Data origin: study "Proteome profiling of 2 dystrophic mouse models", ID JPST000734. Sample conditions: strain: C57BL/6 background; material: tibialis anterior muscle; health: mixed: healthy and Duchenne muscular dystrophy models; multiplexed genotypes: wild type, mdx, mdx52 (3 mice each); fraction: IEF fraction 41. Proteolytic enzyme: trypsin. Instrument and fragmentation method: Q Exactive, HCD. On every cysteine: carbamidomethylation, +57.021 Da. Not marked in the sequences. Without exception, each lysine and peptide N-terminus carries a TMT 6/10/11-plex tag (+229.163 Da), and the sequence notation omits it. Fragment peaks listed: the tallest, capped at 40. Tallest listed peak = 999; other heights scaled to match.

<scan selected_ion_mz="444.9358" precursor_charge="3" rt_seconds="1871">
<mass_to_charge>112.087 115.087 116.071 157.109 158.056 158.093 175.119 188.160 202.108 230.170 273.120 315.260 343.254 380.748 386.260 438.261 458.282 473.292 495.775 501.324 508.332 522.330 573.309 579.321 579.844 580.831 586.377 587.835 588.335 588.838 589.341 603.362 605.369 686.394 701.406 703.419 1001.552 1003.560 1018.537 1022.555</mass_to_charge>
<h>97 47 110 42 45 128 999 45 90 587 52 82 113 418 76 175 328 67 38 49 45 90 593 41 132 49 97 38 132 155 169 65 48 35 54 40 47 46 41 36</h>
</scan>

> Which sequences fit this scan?
LDDIKDR (confidence 0.99)

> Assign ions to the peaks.
y1 175.119, b3 573.309, whole tag 230.170, y4^2 380.748, b2 458.282, y5^2 438.261, b6^2 579.844, y1-NH3 158.093, b1 343.254, internal DIK 586.377, imm R-NH3 112.087, b5^2 522.330, a1 315.260, internal KD 473.292, internal DDIK 701.406, y2-NH3 273.120, y1-H2O 157.109, y6^2 495.775, b4 686.394

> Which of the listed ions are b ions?
b1, b2, b3, b4, b5 and b6.

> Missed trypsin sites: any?
The number of missed sites is 1: after K5.

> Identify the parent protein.
Serine/threonine-protein kinase N2 (Pkn2, Q8BWW9), residues 45 to 51; the same sequence is also encoded elsewhere (other genes: 1).

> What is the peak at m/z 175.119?
m/z 175.119 = y1; the last residue (R), charge 1+.